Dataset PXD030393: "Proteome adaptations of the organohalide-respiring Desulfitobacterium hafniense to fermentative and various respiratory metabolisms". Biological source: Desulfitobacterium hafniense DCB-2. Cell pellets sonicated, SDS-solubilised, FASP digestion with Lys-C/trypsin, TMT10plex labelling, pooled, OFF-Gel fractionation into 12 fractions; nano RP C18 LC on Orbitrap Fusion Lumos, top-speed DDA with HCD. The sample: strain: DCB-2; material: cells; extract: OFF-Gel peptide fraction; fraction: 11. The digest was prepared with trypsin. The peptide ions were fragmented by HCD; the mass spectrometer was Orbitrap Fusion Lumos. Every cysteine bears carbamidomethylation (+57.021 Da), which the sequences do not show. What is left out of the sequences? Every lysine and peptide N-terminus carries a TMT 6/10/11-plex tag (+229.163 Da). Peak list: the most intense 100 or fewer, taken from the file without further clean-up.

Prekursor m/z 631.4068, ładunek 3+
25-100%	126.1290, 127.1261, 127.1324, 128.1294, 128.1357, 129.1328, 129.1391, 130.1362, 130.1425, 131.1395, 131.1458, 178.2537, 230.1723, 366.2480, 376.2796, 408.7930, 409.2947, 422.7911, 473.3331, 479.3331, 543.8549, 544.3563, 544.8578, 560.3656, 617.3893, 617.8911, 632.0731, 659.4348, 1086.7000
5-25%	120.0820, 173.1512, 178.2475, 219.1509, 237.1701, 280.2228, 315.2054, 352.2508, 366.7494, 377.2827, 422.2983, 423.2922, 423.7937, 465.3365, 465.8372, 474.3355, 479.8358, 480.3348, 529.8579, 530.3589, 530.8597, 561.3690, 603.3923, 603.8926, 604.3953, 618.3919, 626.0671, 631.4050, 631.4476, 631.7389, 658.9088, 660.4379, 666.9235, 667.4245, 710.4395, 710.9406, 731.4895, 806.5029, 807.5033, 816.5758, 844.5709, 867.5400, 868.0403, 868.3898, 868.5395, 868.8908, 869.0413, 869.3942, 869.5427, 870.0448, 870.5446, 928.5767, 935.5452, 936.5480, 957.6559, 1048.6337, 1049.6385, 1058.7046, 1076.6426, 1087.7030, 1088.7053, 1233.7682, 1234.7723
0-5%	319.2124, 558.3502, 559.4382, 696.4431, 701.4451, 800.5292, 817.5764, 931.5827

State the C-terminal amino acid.
Lysine, symbol K.

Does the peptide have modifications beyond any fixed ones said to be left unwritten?
Modifications to report: none.

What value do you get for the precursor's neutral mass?
1891.199 Da = 3 × (m/z − 1.00728).

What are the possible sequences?
KGSILEFVSPK, 99%

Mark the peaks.
120.0820 [immonium F], 126.1290 [tag reporter], 127.1261 [tag reporter], 127.1324 [tag reporter], 128.1294 [tag reporter], 128.1357 [tag reporter], 129.1328 [tag reporter], 129.1391 [tag reporter], 130.1362 [tag reporter], 130.1425 [tag reporter], 131.1395 [tag reporter], 131.1458 [tag reporter], 230.1723 [cleaved tag], 237.1701 [y2^2+], 366.2480 [b3^2+], 366.7494 [b3^2+ isotope], 376.2796 [y1], 377.2827 [y1 isotope], 422.7911 [b4^2+], 423.2922 [b4^2+ isotope], 423.7937 [b4^2+ 2nd isotope], 473.3331 [y2], 474.3355 [y2 isotope], 479.3331 [b5^2+], 479.8358 [b5^2+ isotope], 480.3348 [b5^2+ 2nd isotope], 543.8549 [b6^2+], 544.3563 [b6^2+ isotope], 544.8578 [b6^2+ 2nd isotope], 559.4382 [a1], 560.3656 [y3], 561.3690 [y3 isotope], 617.3893 [b7^2+], 617.8911 [b7^2+ isotope], 618.3919 [b7^2+ 2nd isotope], 631.4050 [prec^3+], 631.7389 [prec^3+ isotope], 632.0731 [prec^3+ 2nd isotope], 659.4348 [y4], 660.4379 [y4 isotope], 666.9235 [b8^2+], 667.4245 [b8^2+ isotope], 710.4395 [b9^2+], 710.9406 [b9^2+ isotope], 731.4895 [b3], 806.5029 [y5], 807.5033 [y5 isotope], 816.5758 [a4], 817.5764 [a4 isotope], 844.5709 [b4], 935.5452 [y6], 936.5480 [y6 isotope], 957.6559 [b5], 1048.6337 [y7], 1049.6385 [y7 isotope], 1058.7046 [a6], 1086.7000 [b6], 1087.7030 [b6 isotope], 1088.7053 [b6 2nd isotope], 1233.7682 [b7], 1234.7723 [b7 isotope]

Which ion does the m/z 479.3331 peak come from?
m/z 479.3331 is assigned as b5^2+, that is, the first 5 residues (KGSIL), charge 2+.

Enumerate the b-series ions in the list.
b3, b4, b5, b6, b7, b8 and b9.